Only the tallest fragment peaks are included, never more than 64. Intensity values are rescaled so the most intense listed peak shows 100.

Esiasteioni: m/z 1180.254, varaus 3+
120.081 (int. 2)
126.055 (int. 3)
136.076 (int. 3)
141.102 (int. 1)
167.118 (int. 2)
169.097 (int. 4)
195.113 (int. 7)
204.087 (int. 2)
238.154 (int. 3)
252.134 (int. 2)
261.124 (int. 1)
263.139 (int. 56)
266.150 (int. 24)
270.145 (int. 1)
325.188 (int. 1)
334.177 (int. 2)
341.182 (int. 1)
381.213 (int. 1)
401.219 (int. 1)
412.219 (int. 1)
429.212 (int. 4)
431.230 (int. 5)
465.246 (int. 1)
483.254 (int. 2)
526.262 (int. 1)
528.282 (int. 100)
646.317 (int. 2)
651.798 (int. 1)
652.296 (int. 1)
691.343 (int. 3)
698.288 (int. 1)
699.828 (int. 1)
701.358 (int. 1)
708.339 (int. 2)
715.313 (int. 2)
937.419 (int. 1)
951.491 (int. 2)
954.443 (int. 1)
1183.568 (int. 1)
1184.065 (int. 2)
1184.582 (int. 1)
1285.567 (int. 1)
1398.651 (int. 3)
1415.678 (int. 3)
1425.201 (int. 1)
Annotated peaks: 263.14 (y2 +PF), 334.18 (y3 +A), 431.23 (y4 +P), 528.28 (y5 +P), 691.34 (y6 +Y), 715.31 (b7), 954.44 (b10 +PAA), 651.80 (b13^2 +SFN), 1415.68 (b14 +L), 708.34 (b14^2), 698.29 (b7-NH3), 937.42 (b10-NH3), 1285.57 (b13-NH3), 1398.65 (b14-NH3), 699.83 (b14-NH3^2), 141.10 (int(PA-CO)), 167.12 (int(PP-CO)), 169.10 (int(PA)), 195.11 (int(PP)), 252.13 (int(TPA-H2O)), 261.12 (int(YP)), 266.15 (int(PPA)), 270.15 (int(TPA)), 325.19 (int(NLP)), 341.18 (int(TPAA)), 412.22 (int(NLPS)), 429.21 (int(AYPP)), 483.25 (int(PATAAA)), 120.08 (F immonium), 136.08 (Y immonium), 652.30 (b13^2+i)
What it could be: {"QGFHSGTPAASFNLPSALGSGGPINPATAAAYPPAPF": 0.90}
Formula: C162H236N42O48
Monoisotopic mass: 3537.7317 Da
Matched intensity: 92%
Taxon: Homo sapiens
Precursor neutral mass: 3537.740 Da
Stretches of unproven order: Q1-T7, P8-A10, S11-N13, P15-A31, P36-F37

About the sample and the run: Organism(s): Homo sapiens. The sample: material: formalin-fixed paraffin-embedded tumor tissue; clinical group: diffuse large B-cell lymphoma; mixed: patient tumor and super-SILAC cell line standard; extract: tryptic peptides, strong anion exchange fractionation. Acquired with HCD fragmentation.